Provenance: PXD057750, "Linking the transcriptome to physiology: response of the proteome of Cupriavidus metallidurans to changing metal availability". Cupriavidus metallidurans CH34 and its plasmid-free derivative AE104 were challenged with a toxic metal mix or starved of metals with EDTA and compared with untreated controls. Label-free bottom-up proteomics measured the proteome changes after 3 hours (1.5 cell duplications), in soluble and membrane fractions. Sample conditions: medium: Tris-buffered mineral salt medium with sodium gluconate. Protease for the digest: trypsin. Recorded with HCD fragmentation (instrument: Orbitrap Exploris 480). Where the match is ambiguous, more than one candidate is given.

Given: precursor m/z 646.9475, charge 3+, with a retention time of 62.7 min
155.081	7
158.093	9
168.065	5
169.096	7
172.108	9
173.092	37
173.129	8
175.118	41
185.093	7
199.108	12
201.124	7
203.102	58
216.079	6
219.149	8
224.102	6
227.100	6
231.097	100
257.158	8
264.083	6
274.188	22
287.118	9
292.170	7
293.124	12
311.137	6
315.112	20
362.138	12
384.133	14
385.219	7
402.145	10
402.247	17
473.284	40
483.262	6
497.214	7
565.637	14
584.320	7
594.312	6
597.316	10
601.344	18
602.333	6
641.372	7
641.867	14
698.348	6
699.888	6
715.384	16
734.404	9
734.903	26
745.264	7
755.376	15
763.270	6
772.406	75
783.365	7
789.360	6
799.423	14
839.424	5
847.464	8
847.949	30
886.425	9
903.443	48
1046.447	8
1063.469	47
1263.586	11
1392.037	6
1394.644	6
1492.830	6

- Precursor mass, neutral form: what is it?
  1937.821 Da, which is the difference m/z − 1.00728 multiplied by 3.

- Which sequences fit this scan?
  1. TEMPGC[Carbamidomethyl]SLC[Carbamidomethyl]MGNQAQVR (confidence 99%)

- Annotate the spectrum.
  internal PG at 155.08; y1-NH3 at 158.09; internal SL-CO at 173.13; y1 at 175.12; internal SL at 201.12; a2 at 203.10; b2 at 231.10; y2-NH3 at 257.16; y2 at 274.19; internal PGC[Carbamidomethyl] at 315.11; b3 at 362.14; y3-NH3 at 385.22; internal PGC[Carbamidomethyl]S at 402.15; y3 at 402.25; y4 at 473.28; y5-NH3 at 584.32; y5 at 601.34; y6-NH3 at 698.35; y6 at 715.38; b7-H2O at 745.26; y7-NH3 at 755.38; b7 at 763.27; y7 at 772.41; y14(2+) at 789.36; y8-NH3 at 886.43; y8 at 903.44; y9-NH3 at 1046.45; y9 at 1063.47; y11 at 1263.59